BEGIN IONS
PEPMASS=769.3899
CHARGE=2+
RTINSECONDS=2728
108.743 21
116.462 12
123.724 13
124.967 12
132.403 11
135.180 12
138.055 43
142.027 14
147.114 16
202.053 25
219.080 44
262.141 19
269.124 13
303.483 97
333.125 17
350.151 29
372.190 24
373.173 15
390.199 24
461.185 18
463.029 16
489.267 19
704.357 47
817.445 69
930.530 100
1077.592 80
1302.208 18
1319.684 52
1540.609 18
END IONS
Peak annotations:
y1	147.114
b2	219.080
y2	262.141
b3-CH4SO	269.124
b3	333.125
y3-H2O	372.190
y3-NH3	373.173
y3	390.199
b4	461.185
y4	489.267
y6	704.357
y7	817.445
y8	930.530
y9	1077.592
y11	1319.684
Ranked matches:
1. AM[+15.9949]NQFLLNTVQDK (prob. 99%)
PTMs: oxidation on M2; Molecular formula: C66H108N18O22S; Mass error: +3.0 ppm; Backbone bonds with an ion: 10 of 12; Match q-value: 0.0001; Protein: Interferon-related developmental regulator 1 (Ifrd1, Q9VQI5); Protein's organism: Drosophila melanogaster; Observed mass: 1536.765 Da; Residues whose order the peaks leave open: A1-M2, N8-T9

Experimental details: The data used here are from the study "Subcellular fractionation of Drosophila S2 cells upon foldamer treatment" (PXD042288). Sample from Drosophila melanogaster. The study examines how synthetic foldamers that mimic double-stranded DNA affect the chromatin-bound proteome, with a focus on interference with the origin recognition complex. Drosophila cells were grown with 10 µM foldamer or without foldamer for 48 h, then separated into subcellular fractions for proteomic comparison. Cells were separated with a subcellular protein fractionation kit with an adapted MNase step, then digested by iST with SP3. Peptides were run on nanoLC C18 with a 50-min gradient and DDA on a Q Exactive HF or Orbitrap Exploris 480. Proteins were cut into peptides with trypsin. Data were collected with HCD fragmentation on Q Exactive HF.